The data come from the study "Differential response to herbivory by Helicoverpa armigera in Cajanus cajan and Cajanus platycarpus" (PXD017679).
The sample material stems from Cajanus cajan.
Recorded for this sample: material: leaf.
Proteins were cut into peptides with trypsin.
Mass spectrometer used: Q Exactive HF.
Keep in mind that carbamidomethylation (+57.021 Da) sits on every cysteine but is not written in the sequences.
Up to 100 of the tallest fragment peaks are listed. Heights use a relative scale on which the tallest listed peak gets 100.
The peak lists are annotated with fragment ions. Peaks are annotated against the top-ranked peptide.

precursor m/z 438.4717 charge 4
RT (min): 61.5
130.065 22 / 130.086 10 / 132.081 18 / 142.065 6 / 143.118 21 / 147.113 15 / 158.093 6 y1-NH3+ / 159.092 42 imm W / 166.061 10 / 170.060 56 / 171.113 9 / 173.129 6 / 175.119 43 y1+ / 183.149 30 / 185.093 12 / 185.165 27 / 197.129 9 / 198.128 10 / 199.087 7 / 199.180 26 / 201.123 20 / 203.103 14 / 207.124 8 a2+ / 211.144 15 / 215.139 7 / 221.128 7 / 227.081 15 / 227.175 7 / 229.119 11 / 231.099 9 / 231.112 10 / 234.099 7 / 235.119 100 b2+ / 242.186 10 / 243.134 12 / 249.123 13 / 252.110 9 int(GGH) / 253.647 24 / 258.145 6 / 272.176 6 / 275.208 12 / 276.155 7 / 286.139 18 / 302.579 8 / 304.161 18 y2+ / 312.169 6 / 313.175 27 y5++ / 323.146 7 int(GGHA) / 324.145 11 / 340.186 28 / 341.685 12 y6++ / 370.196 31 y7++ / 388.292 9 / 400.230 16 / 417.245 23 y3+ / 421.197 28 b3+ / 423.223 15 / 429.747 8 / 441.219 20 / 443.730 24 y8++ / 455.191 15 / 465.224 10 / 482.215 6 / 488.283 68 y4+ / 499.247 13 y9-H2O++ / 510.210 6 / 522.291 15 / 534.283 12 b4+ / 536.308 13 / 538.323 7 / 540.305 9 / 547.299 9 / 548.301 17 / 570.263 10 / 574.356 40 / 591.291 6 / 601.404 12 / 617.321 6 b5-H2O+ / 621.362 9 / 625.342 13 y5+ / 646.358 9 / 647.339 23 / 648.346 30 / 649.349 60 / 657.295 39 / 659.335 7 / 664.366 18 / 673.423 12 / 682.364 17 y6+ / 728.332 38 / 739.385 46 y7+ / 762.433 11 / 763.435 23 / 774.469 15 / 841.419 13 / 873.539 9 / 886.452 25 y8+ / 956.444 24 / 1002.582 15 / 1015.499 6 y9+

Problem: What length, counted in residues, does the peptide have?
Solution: Residues: 15.

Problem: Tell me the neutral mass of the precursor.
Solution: Neutral mass: 1749.858 Da; formula: (m/z − 1.00728) × 4.

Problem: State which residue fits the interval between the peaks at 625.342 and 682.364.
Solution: Subtraction gives 57.022, which matches the residue mass of glycine (G) (57.021).

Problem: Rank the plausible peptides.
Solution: PHWITTEFGGHAIER
Probability: 0.99